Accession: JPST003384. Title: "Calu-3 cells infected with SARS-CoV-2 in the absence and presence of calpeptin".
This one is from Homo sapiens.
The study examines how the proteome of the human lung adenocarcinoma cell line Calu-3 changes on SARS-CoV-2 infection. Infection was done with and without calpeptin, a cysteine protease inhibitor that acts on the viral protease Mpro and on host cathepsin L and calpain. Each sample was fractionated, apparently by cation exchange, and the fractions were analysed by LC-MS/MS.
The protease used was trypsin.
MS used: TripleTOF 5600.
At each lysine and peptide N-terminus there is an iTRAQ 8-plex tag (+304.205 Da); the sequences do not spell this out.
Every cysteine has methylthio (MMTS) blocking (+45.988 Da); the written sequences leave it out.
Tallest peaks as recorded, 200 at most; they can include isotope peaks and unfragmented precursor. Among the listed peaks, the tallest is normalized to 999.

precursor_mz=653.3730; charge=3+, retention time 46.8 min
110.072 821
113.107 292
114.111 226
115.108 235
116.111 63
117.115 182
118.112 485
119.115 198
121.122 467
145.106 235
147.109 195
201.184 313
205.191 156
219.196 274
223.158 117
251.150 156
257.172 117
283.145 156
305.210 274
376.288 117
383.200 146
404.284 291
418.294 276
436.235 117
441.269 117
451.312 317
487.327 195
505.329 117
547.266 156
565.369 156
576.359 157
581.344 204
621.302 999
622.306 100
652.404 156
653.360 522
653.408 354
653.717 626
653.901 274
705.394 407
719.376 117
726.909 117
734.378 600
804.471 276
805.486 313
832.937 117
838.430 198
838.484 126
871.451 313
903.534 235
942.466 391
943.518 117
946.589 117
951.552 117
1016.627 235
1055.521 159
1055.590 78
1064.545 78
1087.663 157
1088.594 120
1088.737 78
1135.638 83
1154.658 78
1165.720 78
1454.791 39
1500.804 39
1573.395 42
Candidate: VTAEVVLAHLGGGSTSR, 99%
Modified residues: only the fixed ones
Theoretical neutral mass: 1957.0899 Da
Precursor mass error: +3.7 ppm
Explained intensity: 53%
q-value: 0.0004
Organism: Homo sapiens
Peak labels: 110.07 [immonium H], 113.11 [reporter], 114.11 [reporter], 115.11 [reporter], 116.11 [reporter], 117.12 [reporter], 118.11 [reporter], 119.12 [reporter], 121.12 [reporter], 251.15 [internal HL], 305.21 [intact tag], 376.29 [a1], 404.28 [b1], 441.27 [internal EVVL], 487.33 [b2-H2O], 505.33 [b2], 576.36 [b3], 621.30 [y7], 622.31 [y7 isotope], 705.39 [b4], 734.38 [y8], 804.47 [b5], 871.45 [y9], 903.53 [b6], 942.47 [y10], 1016.63 [b7], 1087.66 [b8]